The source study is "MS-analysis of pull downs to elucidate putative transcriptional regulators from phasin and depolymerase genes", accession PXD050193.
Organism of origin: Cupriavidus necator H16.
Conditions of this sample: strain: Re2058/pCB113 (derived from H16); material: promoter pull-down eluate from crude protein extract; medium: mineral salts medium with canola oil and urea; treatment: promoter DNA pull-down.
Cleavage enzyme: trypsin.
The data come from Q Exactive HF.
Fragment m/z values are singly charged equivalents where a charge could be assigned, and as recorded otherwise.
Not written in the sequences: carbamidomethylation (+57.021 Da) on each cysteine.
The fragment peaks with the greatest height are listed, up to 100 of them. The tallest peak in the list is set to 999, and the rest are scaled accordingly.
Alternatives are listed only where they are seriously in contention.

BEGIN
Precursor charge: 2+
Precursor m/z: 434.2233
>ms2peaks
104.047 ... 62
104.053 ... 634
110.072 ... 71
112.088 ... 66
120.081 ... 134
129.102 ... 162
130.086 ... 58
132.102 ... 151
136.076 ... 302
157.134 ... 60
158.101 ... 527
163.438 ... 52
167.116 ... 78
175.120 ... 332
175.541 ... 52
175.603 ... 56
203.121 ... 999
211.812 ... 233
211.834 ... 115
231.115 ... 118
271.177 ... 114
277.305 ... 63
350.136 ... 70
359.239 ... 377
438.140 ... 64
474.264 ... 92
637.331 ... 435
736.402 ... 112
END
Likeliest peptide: MVYDALR [0.99]
Formula: C38H62N10O11S
Theoretical neutral mass: 866.4320 Da
Mass error: +0.0 ppm
Backbone bonds with an ion: 5 of 6
Protein match: BolA family transcriptional regulator (H16_A1515, Q0KBH4)
Organism: Cupriavidus necator
Stretches of unproven order: A5-L6
Peak labels: 203.12 a2, 104.05 imm(M), 637.33 y5, 359.24 y3, 175.12 y1, 136.08 imm(Y), 231.12 b2, 271.18 y2-NH3, 736.40 y6, 474.26 y4, 350.14 int(YDA), 112.09 imm(R-NH3)